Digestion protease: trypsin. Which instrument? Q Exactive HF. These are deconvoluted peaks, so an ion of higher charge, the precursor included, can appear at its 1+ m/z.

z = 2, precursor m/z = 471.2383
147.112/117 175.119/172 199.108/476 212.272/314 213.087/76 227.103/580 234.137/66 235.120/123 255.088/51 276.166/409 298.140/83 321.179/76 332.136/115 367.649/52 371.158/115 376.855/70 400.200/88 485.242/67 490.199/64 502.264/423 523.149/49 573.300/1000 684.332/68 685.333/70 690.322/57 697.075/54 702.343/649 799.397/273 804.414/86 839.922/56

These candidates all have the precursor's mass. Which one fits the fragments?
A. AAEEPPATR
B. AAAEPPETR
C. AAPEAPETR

Best fit: C
The b and y ion matches total 4 for A, 5 for B and 7 for C.

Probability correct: 0.99
Peaks accounted for:
ion	m/z
y1	175.119
int. PE-CO	199.108
int. PE	227.103
y2	276.166
int. APE	298.140
y7^2	400.200
y4-NH3	485.242
y4	502.264
y5	573.300
y6-H2O	684.332
y6	702.343
y7	799.397